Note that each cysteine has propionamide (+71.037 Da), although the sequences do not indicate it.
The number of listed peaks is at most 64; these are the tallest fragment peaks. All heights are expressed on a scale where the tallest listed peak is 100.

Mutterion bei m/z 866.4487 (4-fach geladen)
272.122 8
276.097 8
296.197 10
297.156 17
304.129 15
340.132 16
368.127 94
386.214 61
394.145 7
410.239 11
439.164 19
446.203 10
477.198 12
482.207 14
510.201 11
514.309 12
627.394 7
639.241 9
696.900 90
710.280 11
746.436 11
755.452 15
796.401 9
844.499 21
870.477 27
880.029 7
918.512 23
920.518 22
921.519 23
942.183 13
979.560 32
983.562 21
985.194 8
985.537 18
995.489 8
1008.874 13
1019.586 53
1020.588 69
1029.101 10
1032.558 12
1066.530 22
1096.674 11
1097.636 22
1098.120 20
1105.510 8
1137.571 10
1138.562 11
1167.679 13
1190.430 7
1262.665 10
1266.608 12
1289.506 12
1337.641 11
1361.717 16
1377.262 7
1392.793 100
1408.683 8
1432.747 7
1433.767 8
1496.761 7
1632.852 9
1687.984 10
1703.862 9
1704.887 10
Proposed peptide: M[Oxidation]GYAAEAPYDAIHVGAAAPVVPQALIDQLKPGGR
P(correct): 99%
Runners-up: n/a
Backbone bonds with an ion: 18 of 33; Taxon: Bos taurus; Observed mass: 3461.766 Da; Residues whose order the peaks leave open: M1-Y3, P8-I12, G15-A18, P19-V20, P22-Q23, A24-L25, P31-R34
Explained peaks:
272.122 8 = int. AAE
276.097 8 = ?
296.197 10 = int. PVV
297.156 17 = int. PQA
304.129 15 = b3-CH4SO
340.132 16 = a3
368.127 94 = b3
386.214 61 = y4
394.145 7 = ?
410.239 11 = int. PQAL
439.164 19 = b4
446.203 10 = b5-CH4SO
477.198 12 = ?
482.207 14 = a5
510.201 11 = b5
514.309 12 = y5
627.394 7 = y6
639.241 9 = b6
696.900 90 = y13^2
710.280 11 = b7
746.436 11 = y14^2
755.452 15 = y7
796.401 9 = ?
844.499 21 = y16^2
870.477 27 = y8
880.029 7 = ?
918.512 23 = y27^3
920.518 22 = ?
921.519 23 = ?
942.183 13 = y28^3
979.560 32 = y20^2
983.562 21 = y9
985.194 8 = y29^3
985.537 18 = y29^3 iso1
995.489 8 = ?
1008.874 13 = y30^3
1019.586 53 = ?
1020.588 69 = y21-NH3^2
1029.101 10 = y21^2
1032.558 12 = y31^3
1066.530 22 = ?
1096.674 11 = ?
1097.636 22 = y22^2
1098.120 20 = ?
1105.510 8 = ?
1137.571 10 = ?
1138.562 11 = ?
1167.679 13 = y11
1190.430 7 = ?
1262.665 10 = ?
1266.608 12 = ?
1289.506 12 = ?
1337.641 11 = ?
1361.717 16 = ?
1377.262 7 = y27^2
1392.793 100 = y13
1408.683 8 = ?
1432.747 7 = ?
1433.767 8 = ?
1496.761 7 = ?
1632.852 9 = ?
1687.984 10 = y16
1703.862 9 = ?
1704.887 10 = ?

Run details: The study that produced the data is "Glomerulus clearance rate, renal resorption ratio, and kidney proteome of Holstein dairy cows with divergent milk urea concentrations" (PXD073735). Organism: Bos taurus. Sample conditions: strain: German Holstein; material: kidney cortex and medulla; medium: total mixed ration, 15% crude protein. Protein cleavage by trypsin. The mass spectrometer used for acquisition was Q Exactive HF.